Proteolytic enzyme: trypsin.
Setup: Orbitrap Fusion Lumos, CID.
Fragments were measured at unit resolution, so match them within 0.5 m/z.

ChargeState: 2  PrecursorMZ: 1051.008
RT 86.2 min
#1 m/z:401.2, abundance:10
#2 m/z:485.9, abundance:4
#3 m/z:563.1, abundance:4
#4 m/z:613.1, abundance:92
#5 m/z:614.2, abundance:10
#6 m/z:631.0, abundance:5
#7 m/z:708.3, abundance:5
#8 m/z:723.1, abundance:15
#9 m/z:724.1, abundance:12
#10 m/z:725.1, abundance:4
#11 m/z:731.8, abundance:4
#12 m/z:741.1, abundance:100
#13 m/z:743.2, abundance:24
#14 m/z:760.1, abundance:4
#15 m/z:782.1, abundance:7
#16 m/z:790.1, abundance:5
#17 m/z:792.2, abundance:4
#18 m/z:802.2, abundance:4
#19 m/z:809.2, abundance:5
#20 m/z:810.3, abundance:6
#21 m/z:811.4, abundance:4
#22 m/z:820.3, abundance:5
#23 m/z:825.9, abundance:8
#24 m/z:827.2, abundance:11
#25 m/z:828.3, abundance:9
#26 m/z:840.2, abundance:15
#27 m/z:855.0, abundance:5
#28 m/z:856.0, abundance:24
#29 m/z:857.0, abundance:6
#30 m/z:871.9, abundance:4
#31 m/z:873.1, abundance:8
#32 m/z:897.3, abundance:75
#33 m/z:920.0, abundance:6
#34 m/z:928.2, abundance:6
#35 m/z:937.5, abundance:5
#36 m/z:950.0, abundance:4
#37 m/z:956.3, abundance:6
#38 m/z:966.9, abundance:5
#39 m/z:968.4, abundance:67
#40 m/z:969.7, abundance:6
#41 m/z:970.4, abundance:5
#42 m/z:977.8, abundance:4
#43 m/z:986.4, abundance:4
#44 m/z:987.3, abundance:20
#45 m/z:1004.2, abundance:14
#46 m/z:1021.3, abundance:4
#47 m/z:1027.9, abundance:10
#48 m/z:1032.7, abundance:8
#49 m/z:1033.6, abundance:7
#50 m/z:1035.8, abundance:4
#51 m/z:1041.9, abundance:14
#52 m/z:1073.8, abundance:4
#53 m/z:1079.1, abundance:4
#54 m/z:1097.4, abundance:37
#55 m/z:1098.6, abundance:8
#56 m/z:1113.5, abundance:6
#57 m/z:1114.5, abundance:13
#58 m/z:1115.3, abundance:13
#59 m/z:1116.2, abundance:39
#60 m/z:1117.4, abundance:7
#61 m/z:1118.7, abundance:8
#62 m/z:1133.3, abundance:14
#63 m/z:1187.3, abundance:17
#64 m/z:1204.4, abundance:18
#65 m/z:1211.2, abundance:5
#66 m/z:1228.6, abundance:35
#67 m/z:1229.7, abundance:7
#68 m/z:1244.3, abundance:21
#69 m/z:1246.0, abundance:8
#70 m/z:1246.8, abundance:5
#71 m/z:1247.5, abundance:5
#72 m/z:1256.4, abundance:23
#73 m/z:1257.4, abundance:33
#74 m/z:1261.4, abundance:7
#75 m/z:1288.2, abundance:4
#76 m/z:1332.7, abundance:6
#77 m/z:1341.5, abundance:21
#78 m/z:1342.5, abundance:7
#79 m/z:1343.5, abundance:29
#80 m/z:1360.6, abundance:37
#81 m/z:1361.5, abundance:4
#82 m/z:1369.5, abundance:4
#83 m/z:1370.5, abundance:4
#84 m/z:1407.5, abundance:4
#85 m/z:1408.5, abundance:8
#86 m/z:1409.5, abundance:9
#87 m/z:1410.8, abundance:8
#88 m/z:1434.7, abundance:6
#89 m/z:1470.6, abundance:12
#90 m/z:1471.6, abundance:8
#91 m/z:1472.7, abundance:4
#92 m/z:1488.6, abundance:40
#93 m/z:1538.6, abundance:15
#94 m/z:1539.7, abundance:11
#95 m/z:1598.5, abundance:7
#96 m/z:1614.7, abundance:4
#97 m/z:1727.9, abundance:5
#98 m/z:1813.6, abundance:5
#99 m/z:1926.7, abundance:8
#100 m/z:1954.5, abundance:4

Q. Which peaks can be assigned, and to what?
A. 741.1 is y6; 613.1 is y5; 897.3 is y8; 968.4 is y9; 1488.6 is b13; 1116.2 is b9-NH3; 1097.4 is y10; 1360.6 is b12; 1228.6 is y11; 1343.5 is b12-NH3; 743.2 is b6-NH3; 1244.3 is b11-NH3; 1341.5 is y12; 987.3 is b8-NH3 or y17++; 1204.4 is b10; 1187.3 is b10-NH3; 723.1 is y6-H2O; 840.2 is y7; 1133.3 is b9; 1041.9 is precursor-H2O++; 1004.2 is b8; 1470.6 is y13; 401.2 is y3; 1926.7 is b17; 1098.6 is y10 iso1; 1471.6 is y13 iso1; 873.1 is b7; 1117.4 is b9-NH3 iso1; 1261.4 is b11; 1598.5 is y14; 1229.7 is y11 iso1; 631.0 is b5; 1813.6 is b16; 485.9 is b4-NH3; 760.1 is b6; 986.4 is b8-H2O; 1361.5 is b12 iso1

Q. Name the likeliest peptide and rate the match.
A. QMNEQELMEAGVQPDLIR 0.99